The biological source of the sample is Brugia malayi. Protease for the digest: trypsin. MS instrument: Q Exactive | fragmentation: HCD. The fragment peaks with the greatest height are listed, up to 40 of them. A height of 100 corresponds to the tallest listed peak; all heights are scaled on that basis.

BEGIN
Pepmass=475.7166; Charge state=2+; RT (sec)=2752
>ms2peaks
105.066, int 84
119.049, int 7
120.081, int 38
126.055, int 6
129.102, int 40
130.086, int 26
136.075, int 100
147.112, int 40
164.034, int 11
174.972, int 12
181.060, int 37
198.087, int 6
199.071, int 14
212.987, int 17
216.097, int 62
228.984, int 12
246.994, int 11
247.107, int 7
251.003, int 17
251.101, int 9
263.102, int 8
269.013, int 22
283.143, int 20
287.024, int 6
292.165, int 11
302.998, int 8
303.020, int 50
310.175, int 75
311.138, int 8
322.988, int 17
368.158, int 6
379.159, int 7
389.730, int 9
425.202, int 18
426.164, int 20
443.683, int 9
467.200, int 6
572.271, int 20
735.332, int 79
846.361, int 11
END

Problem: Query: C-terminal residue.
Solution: Lysine, K.

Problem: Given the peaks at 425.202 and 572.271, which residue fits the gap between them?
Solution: Here the gap is 147.069, a match for phenylalanine (F) with its residue mass of 147.068.

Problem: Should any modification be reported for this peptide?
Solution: Modifications to report: none.

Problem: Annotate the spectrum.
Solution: 120.081 [F immonium]; 129.102 [y1-H2O]; 130.086 [y1-NH3]; 136.075 [Y immonium]; 147.112 [y1]; 198.087 [b2-H2O]; 199.071 [b2-NH3]; 216.097 [b2]; 263.102 [FD internal]; 283.143 [YF-CO internal]; 292.165 [y2-H2O]; 310.175 [y2]; 311.138 [YF internal]; 379.159 [b3]; 425.202 [y3]; 426.164 [YFD internal]; 467.200 [prec-NH3^2+]; 572.271 [y4]; 735.332 [y5]; 846.361 [y6-NH3]

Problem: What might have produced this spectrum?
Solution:
- SQYFDYK - 0.99

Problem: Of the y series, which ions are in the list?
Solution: y1, y2, y3, y4 and y5.

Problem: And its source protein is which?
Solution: Sacchrp_dh_NADP domain-containing protein (A0A5S6PE85), residues 251 to 257 (not unique: other genes encoding it, 1).

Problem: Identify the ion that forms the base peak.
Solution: m/z 136.075 = Y immonium; the immonium ion of tyrosine.

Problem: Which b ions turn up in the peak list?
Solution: b2 and b3.